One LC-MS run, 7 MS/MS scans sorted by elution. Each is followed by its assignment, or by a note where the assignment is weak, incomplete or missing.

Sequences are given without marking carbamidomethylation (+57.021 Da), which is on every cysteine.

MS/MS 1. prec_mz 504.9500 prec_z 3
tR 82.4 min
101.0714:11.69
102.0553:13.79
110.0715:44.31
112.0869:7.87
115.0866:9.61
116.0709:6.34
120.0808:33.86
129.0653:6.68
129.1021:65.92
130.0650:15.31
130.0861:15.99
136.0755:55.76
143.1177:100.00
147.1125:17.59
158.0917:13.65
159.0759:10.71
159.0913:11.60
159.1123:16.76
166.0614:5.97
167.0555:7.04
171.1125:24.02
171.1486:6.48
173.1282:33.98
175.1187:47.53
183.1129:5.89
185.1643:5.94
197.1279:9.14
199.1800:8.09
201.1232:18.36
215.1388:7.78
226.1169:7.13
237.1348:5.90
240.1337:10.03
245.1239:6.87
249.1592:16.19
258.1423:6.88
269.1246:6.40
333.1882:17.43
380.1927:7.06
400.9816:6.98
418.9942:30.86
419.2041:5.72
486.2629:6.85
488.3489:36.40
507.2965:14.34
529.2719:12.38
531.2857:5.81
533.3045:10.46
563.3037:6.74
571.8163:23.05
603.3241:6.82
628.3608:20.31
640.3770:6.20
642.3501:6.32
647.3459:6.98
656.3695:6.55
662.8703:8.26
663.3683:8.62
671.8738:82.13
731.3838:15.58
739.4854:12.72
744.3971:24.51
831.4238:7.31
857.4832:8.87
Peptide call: GLSLERLPNSIASR
Estimated confidence: probable, 90%
Calculated monoisotopic mass: 1511.8420 Da; Matched intensity: 49%; From protein: Tetratricopeptide repeat protein 7A (TTC7A, Q9ULT0); Protein's organism: Homo sapiens
Matched peaks: y1+ +R = 175.1187; y3+ +AS = 333.1882; y5+ +SI = 533.3045; y6+ +N = 647.3459; y7+ +P = 744.3971; y8+ +L = 857.4832; y9++ +R = 507.2965; y10++ +E = 571.8163; y11++ +L = 628.3608; y12++ +S = 671.8738; b2+ +GL = 171.1125; b3+ +S = 258.1423; b6+ +LER = 656.3695; y1-NH3+ = 158.0917; y2-NH3+ = 245.1239; y10-NH3++ = 563.3037; y12-H2O++ = 662.8703; y12-NH3++ = 663.3683; b3-H2O+ = 240.1337; a2+ = 143.1177; int AS = 159.0759; int LS-CO = 173.1282; int LS-H2O = 183.1129; int LS = 201.1232; int SLER = 486.2629; immonium E = 102.0553; immonium R-NH3 = 112.0869

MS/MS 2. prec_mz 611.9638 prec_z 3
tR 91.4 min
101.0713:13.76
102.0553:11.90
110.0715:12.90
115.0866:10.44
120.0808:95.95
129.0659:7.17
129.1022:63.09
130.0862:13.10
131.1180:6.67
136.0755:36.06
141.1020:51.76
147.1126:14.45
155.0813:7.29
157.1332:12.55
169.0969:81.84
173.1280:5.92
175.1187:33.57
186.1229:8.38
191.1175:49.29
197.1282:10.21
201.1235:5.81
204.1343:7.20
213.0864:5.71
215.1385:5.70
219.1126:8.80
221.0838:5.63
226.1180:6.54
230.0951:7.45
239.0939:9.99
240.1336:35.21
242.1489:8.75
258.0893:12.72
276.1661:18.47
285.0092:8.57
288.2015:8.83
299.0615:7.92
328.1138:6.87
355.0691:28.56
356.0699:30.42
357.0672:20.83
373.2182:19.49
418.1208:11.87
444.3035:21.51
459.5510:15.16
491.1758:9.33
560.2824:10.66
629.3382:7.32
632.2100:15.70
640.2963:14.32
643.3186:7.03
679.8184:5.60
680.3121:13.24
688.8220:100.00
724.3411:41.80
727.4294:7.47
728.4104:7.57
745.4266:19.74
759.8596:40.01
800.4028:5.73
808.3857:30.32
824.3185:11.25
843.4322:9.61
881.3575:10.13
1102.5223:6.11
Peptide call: AFPAAPCCVDVSDRLR
Estimated confidence: secure, 99%
Calculated monoisotopic mass: 1832.8662 Da; Matched intensity: 60%; From protein: Germinal-center associated nuclear protein (MCM3AP, O60318); Protein's organism: Homo sapiens
Matched peaks: y1+ +R = 175.1187; y2+ +L = 288.2015; y3+ +R = 444.3035; y6+ +VSD = 745.4266; y6++ = 373.2182; y9++ +CVD = 560.2824; y10++ +C = 640.2963; y11++ +P = 688.8220; y12++ +A = 724.3411; y13++ +A = 759.8596; y14++ +P = 808.3857; b2+ +AF = 219.1126; y5-NH3+ = 629.3382; y6-NH3+ = 728.4104; y7-NH3+ = 843.4322; y9-NH3+ = 1102.5223; y11-H2O++ = 679.8184; y11-NH3++ = 680.3121; a2+ = 191.1175; int PA-CO = 141.1020; int PA = 169.0969; int PC-CO = 230.0951; int PAA = 240.1336; int PC = 258.0893; int PCC = 418.1208; immonium F = 120.0808

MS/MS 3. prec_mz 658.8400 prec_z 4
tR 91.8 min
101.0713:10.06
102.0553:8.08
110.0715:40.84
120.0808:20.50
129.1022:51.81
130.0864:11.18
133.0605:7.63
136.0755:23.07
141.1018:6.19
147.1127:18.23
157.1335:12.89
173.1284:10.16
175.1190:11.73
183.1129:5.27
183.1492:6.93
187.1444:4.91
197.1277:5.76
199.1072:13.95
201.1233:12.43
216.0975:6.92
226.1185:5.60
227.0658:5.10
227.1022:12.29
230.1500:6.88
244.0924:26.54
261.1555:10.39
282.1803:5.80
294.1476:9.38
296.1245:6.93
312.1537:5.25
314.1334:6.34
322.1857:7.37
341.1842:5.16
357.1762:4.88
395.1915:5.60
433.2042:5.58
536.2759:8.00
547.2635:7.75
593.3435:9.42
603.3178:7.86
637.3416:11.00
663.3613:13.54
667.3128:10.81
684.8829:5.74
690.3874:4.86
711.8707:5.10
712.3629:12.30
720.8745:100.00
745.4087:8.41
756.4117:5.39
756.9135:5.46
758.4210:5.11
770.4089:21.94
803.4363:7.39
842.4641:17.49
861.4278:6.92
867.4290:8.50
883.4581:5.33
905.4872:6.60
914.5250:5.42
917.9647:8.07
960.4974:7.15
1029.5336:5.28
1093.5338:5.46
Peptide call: RLELRKEVEGDDVPESIMLEM(+15.99)K
Estimated confidence: probable, 90%
Calculated monoisotopic mass: 2631.3248 Da; Matched intensity: 47%; From protein: Heterogeneous nuclear ribonucleoprotein U-like protein 2 (HNRNPUL2, Q1KMD3); Protein's organism: Homo sapiens
Matched peaks: y1+ +K = 147.1127; y2+ +M(+15.99) = 294.1476; y4+ +LE = 536.2759; y5+ +M = 667.3128; y7+ +SI = 867.4290; y9+ +PE = 1093.5338; y9++ = 547.2635; b11++ = 663.3613; b12++ +D = 720.8745; b13++ +V = 770.4089; b15++ +PE = 883.4581; y1-H2O+ = 129.1022; y1-NH3+ = 130.0864; y2-CH4SO+ = 230.1500; y5-CH4SO+ = 603.3178; y7-CH4SO+ = 803.4363; y9-CH4SO+ = 1029.5336; b12-H2O++ = 711.8707; b12-NH3++ = 712.3629; b16-H2O++ = 917.9647; int PES-H2O = 296.1245; int DVP = 312.1537; int PES = 314.1334; immonium E = 102.0553

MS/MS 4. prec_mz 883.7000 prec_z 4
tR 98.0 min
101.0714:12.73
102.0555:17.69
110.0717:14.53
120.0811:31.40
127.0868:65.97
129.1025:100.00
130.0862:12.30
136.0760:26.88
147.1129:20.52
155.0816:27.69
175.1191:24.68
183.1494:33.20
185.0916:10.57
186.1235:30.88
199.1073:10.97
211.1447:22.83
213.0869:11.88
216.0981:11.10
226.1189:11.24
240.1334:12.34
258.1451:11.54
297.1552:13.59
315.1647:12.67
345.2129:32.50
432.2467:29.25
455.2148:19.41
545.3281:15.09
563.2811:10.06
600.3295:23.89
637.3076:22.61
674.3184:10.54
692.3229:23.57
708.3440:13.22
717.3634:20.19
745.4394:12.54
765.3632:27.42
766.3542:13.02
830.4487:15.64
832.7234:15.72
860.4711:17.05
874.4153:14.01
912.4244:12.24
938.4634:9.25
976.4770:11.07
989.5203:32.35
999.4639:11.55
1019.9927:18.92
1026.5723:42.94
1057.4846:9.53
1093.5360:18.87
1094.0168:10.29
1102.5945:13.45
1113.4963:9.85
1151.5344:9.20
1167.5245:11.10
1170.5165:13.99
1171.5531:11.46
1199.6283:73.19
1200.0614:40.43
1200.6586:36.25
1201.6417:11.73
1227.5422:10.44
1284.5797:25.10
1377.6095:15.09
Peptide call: GKETFEPEDKTVKQEQINTEPLEDTVLSPTK isolated at M+1
Estimated confidence: favoured, 75%
Other candidates: GKETFEPEDKTVKQ(+0.98)EQINTEPLEDTVLSPTK (outside chance, 10%); other (outside chance, 15%)
The extra dalton could be deamidation or an isotope peak.
From protein: DNA-directed RNA polymerase I subunit RPA34 (POLR1G, O15446); Protein's organism: Homo sapiens
Matched peaks for the leading candidate: y1+ +K = 147.1129; y3+ +PT = 345.2129; y4+ +S = 432.2467; y5+ +L = 545.3281; y7+ +TV = 745.4394; y8+ +D = 860.4711; y9+ +E = 989.5203; y10+ +L = 1102.5945; y11++ +P = 600.3295; b2+ +GK = 186.1235; b3+ +E = 315.1647; b5+ +TF = 563.2811; b6+ +E = 692.3229; y1-H2O+ = 129.1025; y1-NH3+ = 130.0862; b3-H2O+ = 297.1552; b6-H2O+ = 674.3184; b19-NH3++ = 1093.5360; int PLED = 455.2148; immonium Q = 101.0714; immonium E = 102.0555; immonium F = 120.0811

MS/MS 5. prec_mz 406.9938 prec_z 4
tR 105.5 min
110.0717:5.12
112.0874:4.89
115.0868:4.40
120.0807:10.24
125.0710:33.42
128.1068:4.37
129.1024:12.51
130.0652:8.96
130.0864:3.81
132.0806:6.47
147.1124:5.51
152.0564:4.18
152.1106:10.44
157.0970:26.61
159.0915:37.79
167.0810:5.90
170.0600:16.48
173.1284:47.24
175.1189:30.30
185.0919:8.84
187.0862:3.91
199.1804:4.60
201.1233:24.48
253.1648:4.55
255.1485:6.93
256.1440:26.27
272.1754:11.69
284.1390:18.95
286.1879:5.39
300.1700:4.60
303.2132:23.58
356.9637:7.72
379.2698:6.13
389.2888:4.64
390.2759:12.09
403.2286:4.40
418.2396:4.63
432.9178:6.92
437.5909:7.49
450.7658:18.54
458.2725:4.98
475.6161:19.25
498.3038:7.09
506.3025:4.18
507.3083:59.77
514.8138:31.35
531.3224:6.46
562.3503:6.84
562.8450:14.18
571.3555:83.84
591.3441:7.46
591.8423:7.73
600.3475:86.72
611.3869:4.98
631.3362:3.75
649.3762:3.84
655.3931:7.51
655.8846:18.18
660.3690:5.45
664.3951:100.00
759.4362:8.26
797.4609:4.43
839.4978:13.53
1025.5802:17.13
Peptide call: ISPWLLRVELDRK
Estimated confidence: secure, 99%
Calculated monoisotopic mass: 1623.9461 Da; Matched intensity: 60%; From protein: DNA-directed RNA polymerase II subunit RPB1 (POLR2A, P24928); Protein's organism: Homo sapiens
Matched peaks: y1+ +K = 147.1124; y2+ +R = 303.2132; y2++ = 152.1106; y3+ +D = 418.2396; y4+ +L = 531.3224; y5+ +E = 660.3690; y6+ +V = 759.4362; y7++ +R = 458.2725; y8++ +L = 514.8138; y9++ +L = 571.3555; y10++ +W = 664.3951; y11+++ +P = 475.6161; y11++++ = 356.9637; b2+ +IS = 201.1233; y1-H2O+ = 129.1024; y1-NH3+ = 130.0864; y2-NH3+ = 286.1879; y8-NH3++ = 506.3025; y9-H2O++ = 562.3503; y9-NH3++ = 562.8450; y10-H2O++ = 655.3931; y10-NH3++ = 655.8846; a2+ = 173.1284; int SP-CO = 157.0970; int SP-H2O = 167.0810; int SP = 185.0919; int PW-CO = 256.1440; int WL-CO = 272.1754; int PW = 284.1390; int WL = 300.1700; int LRVE = 498.3038; immonium R-NH3 = 112.0874; immonium W = 159.0915

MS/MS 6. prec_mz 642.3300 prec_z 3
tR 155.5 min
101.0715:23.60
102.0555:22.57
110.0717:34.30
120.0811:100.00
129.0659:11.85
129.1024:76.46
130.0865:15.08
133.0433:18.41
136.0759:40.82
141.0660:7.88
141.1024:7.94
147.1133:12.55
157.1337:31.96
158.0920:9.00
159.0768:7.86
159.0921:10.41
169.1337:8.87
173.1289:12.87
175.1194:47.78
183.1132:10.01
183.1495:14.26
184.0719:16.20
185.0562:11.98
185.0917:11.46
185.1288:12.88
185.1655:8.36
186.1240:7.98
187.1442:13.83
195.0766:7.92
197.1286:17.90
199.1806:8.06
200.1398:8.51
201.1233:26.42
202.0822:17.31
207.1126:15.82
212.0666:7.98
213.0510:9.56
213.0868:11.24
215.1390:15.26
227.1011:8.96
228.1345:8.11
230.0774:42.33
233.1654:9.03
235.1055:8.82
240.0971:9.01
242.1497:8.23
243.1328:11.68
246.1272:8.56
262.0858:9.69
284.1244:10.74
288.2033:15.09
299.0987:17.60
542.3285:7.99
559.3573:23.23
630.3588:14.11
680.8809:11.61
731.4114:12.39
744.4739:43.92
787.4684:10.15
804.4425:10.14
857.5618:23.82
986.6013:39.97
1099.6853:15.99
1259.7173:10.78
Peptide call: NDSFTTCIELGKSLLAR
Estimated confidence: secure, 99%
Calculated monoisotopic mass: 1923.9724 Da; Matched intensity: 43%; From protein: Spectrin beta chain, non-erythrocytic 1 (SPTBN1, Q01082); Protein's organism: Homo sapiens
Matched peaks: y1+ +R = 175.1194; y5+ = 559.3573; y7+ +GK = 744.4739; y8+ +L = 857.5618; y9+ +E = 986.6013; y10+ +I = 1099.6853; y11+ +C = 1259.7173; y11++ = 630.3588; y12++ +T = 680.8809; y13++ +T = 731.4114; b2+ +ND = 230.0774; y1-NH3+ = 158.0920; y5-NH3+ = 542.3285; b2-H2O+ = 212.0666; b2-NH3+ = 213.0510; b3-H2O+ = 299.0987; a2+ = 202.0822; immonium E = 102.0555; immonium F = 120.0811; immonium C(cam) = 133.0433

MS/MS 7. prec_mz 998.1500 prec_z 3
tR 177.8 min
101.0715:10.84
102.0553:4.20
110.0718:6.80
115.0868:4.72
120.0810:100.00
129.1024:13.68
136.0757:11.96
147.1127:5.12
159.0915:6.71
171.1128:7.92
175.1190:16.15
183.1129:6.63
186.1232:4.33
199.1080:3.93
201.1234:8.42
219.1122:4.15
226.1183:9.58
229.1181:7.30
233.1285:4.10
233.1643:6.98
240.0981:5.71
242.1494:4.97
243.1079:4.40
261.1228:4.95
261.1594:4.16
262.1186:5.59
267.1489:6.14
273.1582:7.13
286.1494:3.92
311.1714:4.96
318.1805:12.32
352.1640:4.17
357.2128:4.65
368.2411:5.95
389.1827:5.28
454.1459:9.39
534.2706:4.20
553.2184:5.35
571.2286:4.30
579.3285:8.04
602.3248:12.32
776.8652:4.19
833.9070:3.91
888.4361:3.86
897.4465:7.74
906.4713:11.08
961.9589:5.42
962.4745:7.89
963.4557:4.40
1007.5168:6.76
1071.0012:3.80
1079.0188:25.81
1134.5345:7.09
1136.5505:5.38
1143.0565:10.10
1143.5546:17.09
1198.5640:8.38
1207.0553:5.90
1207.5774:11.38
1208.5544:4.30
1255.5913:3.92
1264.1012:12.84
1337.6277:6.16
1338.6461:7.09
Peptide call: IGFFNQQYAEQLRMEETPTEYLQR isolated at M+1
Estimated confidence: probable, 90%
Calculated monoisotopic mass: 2990.4233 Da; Matched intensity: 61%; From protein: ATP-binding cassette sub-family F member 1 (ABCF1, Q8NE71); Protein's organism: Homo sapiens
Matched peaks: y1+ +R = 175.1190; y4+ +YLQ = 579.3285; y7+ +PTE = 906.4713; y8+ +T = 1007.5168; y9+ +E = 1136.5505; y12++ +RME = 776.8652; y14++ +QL = 897.4465; y15++ +E = 961.9589; y17++ +YA = 1079.0188; y18++ +Q = 1143.0565; y20++ +NQ = 1264.1012; y21++ +F = 1337.6277; b2+ +IG = 171.1128; b3+ +F = 318.1805; b10+ = 1198.5640; b20++ = 1207.0553; y2-NH3+ = 286.1494; y14-H2O++ = 888.4361; y18-NH3++ = 1134.5345; y20-NH3++ = 1255.5913; int TP = 199.1080; int QL = 242.1494; int NQ = 243.1079; int FN = 262.1186; int GFF = 352.1640; immonium Q = 101.0715; immonium E = 102.0553; immonium F = 120.0810; immonium Y = 136.0757; y18++ iso1 = 1143.5546

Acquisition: Organism of origin: Homo sapiens. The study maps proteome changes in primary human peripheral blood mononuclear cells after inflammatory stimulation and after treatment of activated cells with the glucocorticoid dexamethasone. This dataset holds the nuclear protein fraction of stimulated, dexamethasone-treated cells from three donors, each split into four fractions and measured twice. Sample conditions: material: peripheral blood mononuclear cells; treatment: inflammatory stimulation plus dexamethasone; extract: nuclear proteins; method: Q Exactive LC-MS/MS. enzyme=trypsin. Spectra were acquired by HCD fragmentation.